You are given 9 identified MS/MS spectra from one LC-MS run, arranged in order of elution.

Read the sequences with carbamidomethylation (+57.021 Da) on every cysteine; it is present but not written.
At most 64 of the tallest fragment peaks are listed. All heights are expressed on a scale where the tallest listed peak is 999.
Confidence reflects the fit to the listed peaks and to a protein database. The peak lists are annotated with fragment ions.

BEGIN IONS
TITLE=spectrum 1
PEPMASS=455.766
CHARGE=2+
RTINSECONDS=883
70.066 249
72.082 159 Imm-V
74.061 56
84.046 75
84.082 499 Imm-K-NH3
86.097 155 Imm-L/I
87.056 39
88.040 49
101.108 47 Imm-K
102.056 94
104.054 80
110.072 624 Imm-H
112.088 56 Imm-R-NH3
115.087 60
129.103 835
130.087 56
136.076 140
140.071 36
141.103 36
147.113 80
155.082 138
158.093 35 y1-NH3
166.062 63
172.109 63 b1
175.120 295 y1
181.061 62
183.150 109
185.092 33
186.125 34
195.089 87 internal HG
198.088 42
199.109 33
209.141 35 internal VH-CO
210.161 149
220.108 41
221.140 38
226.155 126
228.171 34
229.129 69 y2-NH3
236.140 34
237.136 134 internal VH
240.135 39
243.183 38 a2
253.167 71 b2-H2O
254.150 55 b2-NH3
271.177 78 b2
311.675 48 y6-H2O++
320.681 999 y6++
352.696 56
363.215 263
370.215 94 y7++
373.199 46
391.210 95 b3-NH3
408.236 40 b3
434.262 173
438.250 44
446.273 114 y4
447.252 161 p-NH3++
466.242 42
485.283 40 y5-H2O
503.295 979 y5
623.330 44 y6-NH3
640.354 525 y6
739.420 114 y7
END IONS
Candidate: [Carbamyl]-KVHGSLAR
ID confidence: 99%
Lower-ranked matches: none
Formula: C38H67N15O11
Theoretical neutral mass: 909.5144 Da
Stretches of unproven order: S5-A7

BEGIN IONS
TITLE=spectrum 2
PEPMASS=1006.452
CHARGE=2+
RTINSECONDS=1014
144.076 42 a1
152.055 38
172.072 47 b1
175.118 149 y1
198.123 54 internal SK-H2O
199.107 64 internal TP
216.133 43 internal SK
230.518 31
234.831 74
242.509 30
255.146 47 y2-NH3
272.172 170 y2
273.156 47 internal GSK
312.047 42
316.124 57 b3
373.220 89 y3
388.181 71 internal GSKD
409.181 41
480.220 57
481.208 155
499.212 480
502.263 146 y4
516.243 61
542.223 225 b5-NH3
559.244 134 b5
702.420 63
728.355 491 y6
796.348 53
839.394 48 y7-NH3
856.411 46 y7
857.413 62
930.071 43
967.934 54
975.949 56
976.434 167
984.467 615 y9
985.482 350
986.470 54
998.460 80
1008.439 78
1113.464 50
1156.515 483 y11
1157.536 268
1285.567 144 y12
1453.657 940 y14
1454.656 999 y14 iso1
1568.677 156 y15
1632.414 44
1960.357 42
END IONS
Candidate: [Carbamyl]-QGSKDPAEGDGAQPEETPR
ID confidence: 99%
Lower-ranked matches: none
Formula: C80H126N26O35
Theoretical neutral mass: 2010.8879 Da
Stretches of unproven order: G2-S3, P6-A7, G9-D10, G11-A12, P14-E15

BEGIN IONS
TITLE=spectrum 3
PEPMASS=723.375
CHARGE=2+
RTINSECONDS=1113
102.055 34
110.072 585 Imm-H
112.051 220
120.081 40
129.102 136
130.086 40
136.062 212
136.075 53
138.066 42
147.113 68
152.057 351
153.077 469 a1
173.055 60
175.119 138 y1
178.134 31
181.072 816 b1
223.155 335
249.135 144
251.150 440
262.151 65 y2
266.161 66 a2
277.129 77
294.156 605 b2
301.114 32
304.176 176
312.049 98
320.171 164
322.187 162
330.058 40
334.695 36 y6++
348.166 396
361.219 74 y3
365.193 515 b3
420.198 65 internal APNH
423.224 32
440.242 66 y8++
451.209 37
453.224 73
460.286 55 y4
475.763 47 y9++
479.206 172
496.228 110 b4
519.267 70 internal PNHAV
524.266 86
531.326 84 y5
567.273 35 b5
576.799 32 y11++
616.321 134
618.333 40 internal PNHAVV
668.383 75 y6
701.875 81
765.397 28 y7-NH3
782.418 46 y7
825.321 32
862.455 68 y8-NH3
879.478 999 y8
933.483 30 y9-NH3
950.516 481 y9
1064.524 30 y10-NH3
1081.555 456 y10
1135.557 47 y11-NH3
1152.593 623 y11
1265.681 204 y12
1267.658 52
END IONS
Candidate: [Carbamyl]-HLAMAPNHAVVSR
ID confidence: 99%
Lower-ranked matches: none
Formula: C61H100N22O17S
Theoretical neutral mass: 1444.7358 Da
Stretches of unproven order: none

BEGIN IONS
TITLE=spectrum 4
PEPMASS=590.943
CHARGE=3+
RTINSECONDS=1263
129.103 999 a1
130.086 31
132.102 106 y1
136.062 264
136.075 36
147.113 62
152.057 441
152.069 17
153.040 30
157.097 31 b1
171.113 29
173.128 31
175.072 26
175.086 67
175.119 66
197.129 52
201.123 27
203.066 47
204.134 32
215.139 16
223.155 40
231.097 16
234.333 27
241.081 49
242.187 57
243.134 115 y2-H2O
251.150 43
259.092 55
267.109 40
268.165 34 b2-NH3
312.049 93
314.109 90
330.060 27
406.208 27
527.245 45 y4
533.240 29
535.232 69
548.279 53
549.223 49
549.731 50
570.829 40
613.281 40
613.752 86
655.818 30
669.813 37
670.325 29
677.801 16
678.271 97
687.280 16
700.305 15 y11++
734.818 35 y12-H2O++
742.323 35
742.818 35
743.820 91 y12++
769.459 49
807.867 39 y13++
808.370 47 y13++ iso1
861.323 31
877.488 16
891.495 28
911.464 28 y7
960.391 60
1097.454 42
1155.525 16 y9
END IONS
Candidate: [Carbamyl]-LKSDEDEERVHEEL
ID confidence: 99%
Lower-ranked matches: none
Formula: C72H115N21O31
Theoretical neutral mass: 1769.8068 Da
Stretches of unproven order: D4-E5, D6-E7, E8-V10, H11-E13

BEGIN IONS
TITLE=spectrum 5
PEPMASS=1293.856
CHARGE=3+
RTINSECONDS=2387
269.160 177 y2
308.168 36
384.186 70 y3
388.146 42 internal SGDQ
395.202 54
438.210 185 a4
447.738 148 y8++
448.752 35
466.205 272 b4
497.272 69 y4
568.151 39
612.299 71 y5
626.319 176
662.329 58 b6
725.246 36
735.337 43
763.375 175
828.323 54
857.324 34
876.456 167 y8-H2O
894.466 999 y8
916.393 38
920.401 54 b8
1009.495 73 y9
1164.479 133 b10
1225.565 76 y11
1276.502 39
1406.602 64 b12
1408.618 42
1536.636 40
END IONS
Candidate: [Carbamyl]-DLGHPVEEEDELESGDQEDEDDESEDPGKDLDHI
ID confidence: 90%
Lower-ranked matches: none
Formula: C156H231N41O75
Theoretical neutral mass: 3878.5522 Da
Stretches of unproven order: D1-H4, P5-V6, E9-D10, E11-L12, E13-E23, S24-E25, P27-K29, H33-I34

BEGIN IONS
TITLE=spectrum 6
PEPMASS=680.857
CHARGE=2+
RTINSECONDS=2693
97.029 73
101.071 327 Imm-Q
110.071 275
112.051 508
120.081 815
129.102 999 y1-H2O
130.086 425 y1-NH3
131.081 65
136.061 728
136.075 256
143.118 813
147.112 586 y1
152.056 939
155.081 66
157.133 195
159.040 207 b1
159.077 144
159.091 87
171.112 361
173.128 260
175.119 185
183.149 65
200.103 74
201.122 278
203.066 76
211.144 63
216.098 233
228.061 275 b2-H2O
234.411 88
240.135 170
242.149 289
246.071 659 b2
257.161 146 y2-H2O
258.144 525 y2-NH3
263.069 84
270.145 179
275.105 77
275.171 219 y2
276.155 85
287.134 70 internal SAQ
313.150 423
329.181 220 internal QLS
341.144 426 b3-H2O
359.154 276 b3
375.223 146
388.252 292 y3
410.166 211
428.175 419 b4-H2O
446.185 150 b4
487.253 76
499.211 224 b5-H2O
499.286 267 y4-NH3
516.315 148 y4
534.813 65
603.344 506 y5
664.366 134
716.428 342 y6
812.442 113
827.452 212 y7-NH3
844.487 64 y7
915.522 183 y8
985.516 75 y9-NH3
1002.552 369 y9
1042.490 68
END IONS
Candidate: [Carbamyl]-DSLSAQLSQLQK
ID confidence: 99%
Lower-ranked matches: none
Formula: C56H97N17O22
Theoretical neutral mass: 1359.6994 Da
Stretches of unproven order: none

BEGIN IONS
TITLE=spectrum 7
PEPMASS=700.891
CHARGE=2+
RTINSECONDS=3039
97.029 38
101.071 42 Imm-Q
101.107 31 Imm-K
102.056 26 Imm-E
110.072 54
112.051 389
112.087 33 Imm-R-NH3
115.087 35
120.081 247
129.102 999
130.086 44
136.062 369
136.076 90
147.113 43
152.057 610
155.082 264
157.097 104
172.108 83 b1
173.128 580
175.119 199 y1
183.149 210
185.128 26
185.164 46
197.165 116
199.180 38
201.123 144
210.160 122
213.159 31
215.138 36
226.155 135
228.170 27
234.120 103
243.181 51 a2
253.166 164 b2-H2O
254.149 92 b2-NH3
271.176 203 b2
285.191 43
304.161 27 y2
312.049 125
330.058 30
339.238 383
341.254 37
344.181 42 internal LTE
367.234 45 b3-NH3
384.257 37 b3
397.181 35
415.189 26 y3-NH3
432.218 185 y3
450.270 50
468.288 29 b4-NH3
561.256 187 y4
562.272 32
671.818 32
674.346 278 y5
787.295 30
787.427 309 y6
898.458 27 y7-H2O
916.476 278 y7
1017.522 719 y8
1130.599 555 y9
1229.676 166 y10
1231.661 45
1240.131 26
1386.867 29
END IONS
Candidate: [Carbamyl]-KVLTELLEQER
ID confidence: 99%
Lower-ranked matches: none
Formula: C60H105N17O21
Theoretical neutral mass: 1399.7671 Da
Stretches of unproven order: none

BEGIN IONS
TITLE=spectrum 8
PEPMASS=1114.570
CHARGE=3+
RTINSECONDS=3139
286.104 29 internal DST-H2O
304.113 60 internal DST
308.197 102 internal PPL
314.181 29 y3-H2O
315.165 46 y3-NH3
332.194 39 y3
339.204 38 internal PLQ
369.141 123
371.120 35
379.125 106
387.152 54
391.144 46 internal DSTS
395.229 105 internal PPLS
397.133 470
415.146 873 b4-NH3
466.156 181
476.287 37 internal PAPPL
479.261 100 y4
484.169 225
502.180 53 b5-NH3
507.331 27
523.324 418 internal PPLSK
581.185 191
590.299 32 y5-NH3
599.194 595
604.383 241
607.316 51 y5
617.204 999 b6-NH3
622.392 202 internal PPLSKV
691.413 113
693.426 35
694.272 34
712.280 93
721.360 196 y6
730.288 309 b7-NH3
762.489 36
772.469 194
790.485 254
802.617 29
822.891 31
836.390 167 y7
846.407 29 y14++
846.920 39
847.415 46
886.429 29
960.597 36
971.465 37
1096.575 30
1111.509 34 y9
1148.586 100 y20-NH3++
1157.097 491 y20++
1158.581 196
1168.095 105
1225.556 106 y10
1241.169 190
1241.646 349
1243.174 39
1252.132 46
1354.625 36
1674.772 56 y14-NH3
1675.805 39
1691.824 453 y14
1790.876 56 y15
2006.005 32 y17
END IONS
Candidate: QDSTSDLIPAPPLSKVPLQQNFQDNQFQGK selected as M+1
ID confidence: 85%
Lower-ranked matches: none
Formula: C147H230N40O49
Theoretical neutral mass: 3339.6735 Da
Stretches of unproven order: Q1-A10, P11-L13, S14-K15, P17-Q20, F22-Q23, Q28-K30

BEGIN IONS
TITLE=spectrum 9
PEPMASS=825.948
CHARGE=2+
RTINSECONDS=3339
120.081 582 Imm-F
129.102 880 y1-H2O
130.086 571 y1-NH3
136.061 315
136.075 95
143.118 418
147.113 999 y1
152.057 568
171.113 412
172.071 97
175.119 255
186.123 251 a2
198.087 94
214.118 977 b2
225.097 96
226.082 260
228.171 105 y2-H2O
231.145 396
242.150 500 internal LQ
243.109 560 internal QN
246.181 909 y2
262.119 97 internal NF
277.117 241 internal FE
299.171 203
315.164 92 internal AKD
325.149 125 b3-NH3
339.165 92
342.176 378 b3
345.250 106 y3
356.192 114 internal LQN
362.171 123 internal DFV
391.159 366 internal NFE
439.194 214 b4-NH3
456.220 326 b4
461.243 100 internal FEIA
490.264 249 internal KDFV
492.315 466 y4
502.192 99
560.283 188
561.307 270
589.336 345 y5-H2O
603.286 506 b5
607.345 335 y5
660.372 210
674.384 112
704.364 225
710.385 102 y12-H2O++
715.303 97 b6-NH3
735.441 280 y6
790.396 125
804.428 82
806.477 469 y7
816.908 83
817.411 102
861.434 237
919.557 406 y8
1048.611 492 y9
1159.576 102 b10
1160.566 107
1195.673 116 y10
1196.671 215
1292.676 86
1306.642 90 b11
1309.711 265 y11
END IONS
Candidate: [Carbamyl]-GLQNFEIAKDFVVK
ID confidence: 99%
Lower-ranked matches: none
Formula: C76H119N19O22
Theoretical neutral mass: 1649.8777 Da
Stretches of unproven order: G1-L2

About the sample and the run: The sample material stems from Homo sapiens. The sample: material: lung tissue; clinical group: lung squamous cell carcinoma tumor; method: label-free LC-MS/MS, Q Exactive, basic reversed-phase fractionation; fraction: bRPLC fraction 05. Fragmented using HCD.